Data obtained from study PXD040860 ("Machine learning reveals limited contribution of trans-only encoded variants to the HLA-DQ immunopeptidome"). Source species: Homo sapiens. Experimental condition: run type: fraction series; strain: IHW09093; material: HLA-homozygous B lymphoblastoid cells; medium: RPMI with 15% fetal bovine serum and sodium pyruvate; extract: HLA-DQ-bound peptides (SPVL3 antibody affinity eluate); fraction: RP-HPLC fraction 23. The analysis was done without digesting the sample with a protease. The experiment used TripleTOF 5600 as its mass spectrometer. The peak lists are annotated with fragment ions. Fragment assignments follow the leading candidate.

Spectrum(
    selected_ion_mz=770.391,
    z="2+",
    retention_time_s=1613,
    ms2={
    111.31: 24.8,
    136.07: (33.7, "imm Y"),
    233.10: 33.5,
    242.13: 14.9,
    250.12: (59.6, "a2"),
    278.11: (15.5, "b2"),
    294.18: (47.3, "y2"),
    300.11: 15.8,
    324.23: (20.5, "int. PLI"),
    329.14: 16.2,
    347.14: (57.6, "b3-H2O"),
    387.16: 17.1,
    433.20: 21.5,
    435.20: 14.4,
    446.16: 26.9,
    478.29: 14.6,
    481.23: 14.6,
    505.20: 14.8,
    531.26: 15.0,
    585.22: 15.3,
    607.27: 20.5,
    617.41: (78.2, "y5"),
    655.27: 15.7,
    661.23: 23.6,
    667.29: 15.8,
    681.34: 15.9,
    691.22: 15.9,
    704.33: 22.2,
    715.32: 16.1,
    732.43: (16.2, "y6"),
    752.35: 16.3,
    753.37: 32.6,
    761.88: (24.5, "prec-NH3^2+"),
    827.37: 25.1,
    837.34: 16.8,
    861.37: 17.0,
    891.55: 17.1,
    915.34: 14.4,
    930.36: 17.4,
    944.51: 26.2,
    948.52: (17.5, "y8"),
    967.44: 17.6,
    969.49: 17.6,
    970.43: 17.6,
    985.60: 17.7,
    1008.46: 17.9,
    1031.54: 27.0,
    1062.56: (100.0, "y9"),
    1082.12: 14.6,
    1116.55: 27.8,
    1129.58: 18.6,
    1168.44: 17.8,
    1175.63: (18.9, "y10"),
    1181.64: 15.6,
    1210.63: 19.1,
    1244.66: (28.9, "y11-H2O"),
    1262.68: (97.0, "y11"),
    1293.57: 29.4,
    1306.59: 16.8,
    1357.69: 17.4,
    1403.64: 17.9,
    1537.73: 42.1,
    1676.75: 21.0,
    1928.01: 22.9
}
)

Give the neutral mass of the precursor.
Neutral mass = 2 × (m/z − 1.00728) = 1538.767 Da.

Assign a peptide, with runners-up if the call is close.
- NYSLNTDDPLIFK (99%)